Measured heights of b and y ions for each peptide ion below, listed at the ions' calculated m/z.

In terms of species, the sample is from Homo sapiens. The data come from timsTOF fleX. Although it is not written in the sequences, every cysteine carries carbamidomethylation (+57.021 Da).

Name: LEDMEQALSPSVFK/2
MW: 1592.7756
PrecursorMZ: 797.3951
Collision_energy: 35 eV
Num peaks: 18
243.13 22 b2
294.18 36 y2
358.16 23 b3
480.28 19 y4
489.20 31 b4
577.33 95 y5
618.24 64 b5
664.37 38 y6
746.30 31 b6
777.45 26 y7
817.34 20 b7
848.49 100 y8
930.42 41 b8
976.55 29 y9
1017.46 20 b9
1105.59 35 y10
1300.61 4 b12
1351.66 22 y12

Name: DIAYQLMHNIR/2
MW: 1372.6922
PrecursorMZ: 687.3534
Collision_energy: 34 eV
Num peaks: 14
300.16 79 b3
402.25 67 y3
463.22 83 b4
539.30 52 y4
591.28 62 b5
670.35 98 y5
704.36 39 b6
783.43 64 y6
835.40 41 b7
911.49 100 y7
972.46 27 b8
1074.55 27 y8
1086.50 55 b9
1145.59 28 y9

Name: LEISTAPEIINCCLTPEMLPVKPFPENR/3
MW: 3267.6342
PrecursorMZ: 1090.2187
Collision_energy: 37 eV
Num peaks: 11
443.25 86 b4
615.33 100 b6
712.39 63 b7
759.38 53 y6
777.41 76 y13++
954.51 34 b9
1101.53 44 y18++
1158.07 99 y19++
1214.61 49 y20++
1327.66 49 y22++
1363.18 53 y23++

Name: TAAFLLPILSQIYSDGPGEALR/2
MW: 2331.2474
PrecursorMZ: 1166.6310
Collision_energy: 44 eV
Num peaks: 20
288.20 79 y2
359.24 87 y3
391.20 46 b4
504.28 45 b5
545.30 58 y5
617.37 100 b6
642.36 65 y6
699.38 82 y7
714.42 30 b7
814.41 44 y8
827.50 47 b8
901.44 60 y9
940.59 65 b9
1064.50 56 y10
1155.68 33 b11
1177.58 29 y11
1268.76 36 b12
1305.64 45 y12
1392.68 25 y13
1431.82 23 b13

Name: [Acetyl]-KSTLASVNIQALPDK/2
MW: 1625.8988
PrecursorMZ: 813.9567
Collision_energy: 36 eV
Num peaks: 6
258.14 100 b2
359.19 83 y3
472.28 86 y4
1155.64 54 y11
1268.72 21 y12
1369.77 90 y13

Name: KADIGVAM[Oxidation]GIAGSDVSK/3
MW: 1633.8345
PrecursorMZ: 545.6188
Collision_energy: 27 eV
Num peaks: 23
333.21 35 y3
401.71 43 b8++
428.25 18 b4
430.22 100 b9++
485.27 36 b5
486.76 29 b10++
490.74 27 y10++
522.28 26 b11++
526.26 62 y11++
535.27 22 y5
584.34 54 b6
592.29 91 y6
594.31 34 b13++
651.82 66 b14++
655.38 47 b7
663.33 70 y7
701.36 29 b15++
776.41 21 y8
802.41 40 b8
833.44 32 y9
859.43 45 b9
972.52 19 b10
980.47 32 y10

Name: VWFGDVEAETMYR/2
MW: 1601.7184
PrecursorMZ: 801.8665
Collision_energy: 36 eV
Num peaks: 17
286.15 38 b2
338.18 95 y2
433.22 76 b3
469.22 45 y3
490.24 100 b4
570.27 14 y4
605.27 28 b5
699.31 38 y5
704.34 63 b6
770.35 73 y6
833.38 19 b7
899.39 42 y7
904.42 36 b8
998.46 27 y8
1113.49 70 y9
1170.51 43 y10
1317.58 39 y11

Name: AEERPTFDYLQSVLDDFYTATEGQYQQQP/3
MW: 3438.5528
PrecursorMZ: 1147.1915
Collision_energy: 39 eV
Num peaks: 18
500.25 26 y4
663.31 15 y5
675.82 48 b11++
768.87 29 b13++
791.37 31 y6
825.41 58 b14++
831.40 46 b7
940.44 54 b16++
977.43 30 y8
1013.97 50 b17++
1078.48 53 y9
1095.50 100 b18++
1109.49 46 b9
1181.55 44 b20++
1232.07 49 b21++
1250.56 41 y11
1296.59 42 b22++
1662.75 15 b28++

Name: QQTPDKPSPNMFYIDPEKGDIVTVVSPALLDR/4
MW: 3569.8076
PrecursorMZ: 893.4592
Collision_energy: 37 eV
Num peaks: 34
342.71 57 y6++
358.17 73 b3
386.22 100 y7++
403.23 33 y3
516.31 46 y4
535.81 32 y10++
570.25 37 b5
587.35 44 y5
612.79 49 b11++
684.40 74 y6
686.32 29 b12++
767.85 32 b13++
771.44 87 y7
824.40 68 b14++
870.50 80 y8
881.91 34 b15++
882.43 17 b8
905.01 44 y17++
962.52 44 y18++
969.57 46 y9
994.96 19 b17++
1019.06 34 y19++
1070.62 29 y10
1100.60 46 y20++
1145.03 23 b20++
1169.69 33 y11
1174.13 49 y21++
1201.57 49 b21++
1251.10 34 b22++
1301.63 47 b23++
1351.16 45 b24++
1371.64 31 b12
1400.70 45 b25++
1454.82 27 y14

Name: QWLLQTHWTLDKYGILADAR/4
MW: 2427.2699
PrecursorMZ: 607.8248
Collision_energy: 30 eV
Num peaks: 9
246.16 53 y2
432.22 100 y4
545.30 36 y5
617.84 43 y11++
658.39 36 y6
715.41 28 y7
761.41 48 y13++
878.47 7 y8
944.49 35 y16++

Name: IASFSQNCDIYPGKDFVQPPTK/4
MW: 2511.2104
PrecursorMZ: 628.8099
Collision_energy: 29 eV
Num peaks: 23
345.21 37 y3
419.23 16 b4
442.27 37 y4
530.30 42 y9++
558.81 40 y10++
570.32 14 y5
607.33 76 y11++
634.32 37 b6
669.39 26 y6
688.86 68 y12++
745.41 40 y13++
802.92 100 y14++
816.46 16 y7
882.93 30 y15++
931.49 39 y8
939.96 48 y16++
1003.99 46 y17++
1023.42 22 b9
1047.50 44 y18++
1116.60 20 y10
1136.50 6 b10
1213.66 50 y11
1299.57 18 b11